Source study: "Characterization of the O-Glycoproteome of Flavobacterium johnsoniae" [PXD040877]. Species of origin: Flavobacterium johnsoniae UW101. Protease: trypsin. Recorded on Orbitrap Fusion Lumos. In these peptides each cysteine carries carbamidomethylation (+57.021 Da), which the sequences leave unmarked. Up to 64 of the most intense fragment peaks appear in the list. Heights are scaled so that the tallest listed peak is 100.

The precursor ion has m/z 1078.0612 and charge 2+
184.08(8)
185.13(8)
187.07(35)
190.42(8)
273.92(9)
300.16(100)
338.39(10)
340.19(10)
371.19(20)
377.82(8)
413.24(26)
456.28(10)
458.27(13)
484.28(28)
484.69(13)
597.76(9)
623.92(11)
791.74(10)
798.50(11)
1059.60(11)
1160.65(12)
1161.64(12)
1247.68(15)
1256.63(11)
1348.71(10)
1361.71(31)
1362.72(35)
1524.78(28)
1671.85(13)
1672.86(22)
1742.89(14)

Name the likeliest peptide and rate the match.
DALLAFYNSTNGSNWLLKK [99%]

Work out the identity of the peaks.
185.13 internal AL; 187.07 b2; 300.16 b3; 413.24 b4; 456.28 a5; 484.28 b5; 1059.60 y9; 1160.65 y10; 1247.68 y11; 1361.71 y12; 1362.72 y12 iso1; 1524.78 y13; 1671.85 y14; 1672.86 y14 iso1; 1742.89 y15

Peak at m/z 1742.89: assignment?
The annotation at m/z 1742.89 is y15, which stands for the last 15 residues (AFYNSTNGSNWLLKK), charge 1+.